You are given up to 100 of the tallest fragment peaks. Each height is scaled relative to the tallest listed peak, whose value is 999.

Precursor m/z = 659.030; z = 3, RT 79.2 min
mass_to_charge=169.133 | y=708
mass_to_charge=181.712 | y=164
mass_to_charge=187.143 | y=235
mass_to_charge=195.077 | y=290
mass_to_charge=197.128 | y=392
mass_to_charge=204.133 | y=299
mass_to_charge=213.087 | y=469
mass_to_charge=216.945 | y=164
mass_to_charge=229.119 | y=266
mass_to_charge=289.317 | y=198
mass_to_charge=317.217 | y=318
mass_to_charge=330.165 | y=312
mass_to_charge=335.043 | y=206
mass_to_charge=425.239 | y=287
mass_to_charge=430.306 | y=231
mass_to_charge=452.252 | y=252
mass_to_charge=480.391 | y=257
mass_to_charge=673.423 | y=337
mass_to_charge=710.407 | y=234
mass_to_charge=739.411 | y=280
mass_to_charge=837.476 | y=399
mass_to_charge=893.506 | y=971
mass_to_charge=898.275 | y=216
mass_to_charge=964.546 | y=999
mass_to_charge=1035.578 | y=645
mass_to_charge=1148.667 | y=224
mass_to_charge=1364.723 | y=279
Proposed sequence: ETAPVIDTLAAGYGK(cm)ILGK - 75% or anything else - 25%
Measured neutral mass: 1974.068 Da
Assigned peaks:
204.133  y2
317.217  y3
430.306  y4
673.423  y6
893.506  y8
964.546  y9
1035.578  y10
1148.667  y11
1364.723  y13
739.411  y14 2+
837.476  y16 2+
213.087  b2-H2O
169.133  internal PV-CO
197.128  internal PV
229.119  internal ID
330.165  internal IDT
425.239  internal PVID

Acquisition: The sample was prepared from Saccharomyces cerevisiae. Conditions of this sample: strain: BY4741; material: cell lysate; genotype: Asc1-3xFLAG tagged; treatment: heat shock 42°C; time: 1 h; medium: YPD; extract: anti-FLAG immunoprecipitation. Protease used: trypsin. Which instrument? Orbitrap Fusion.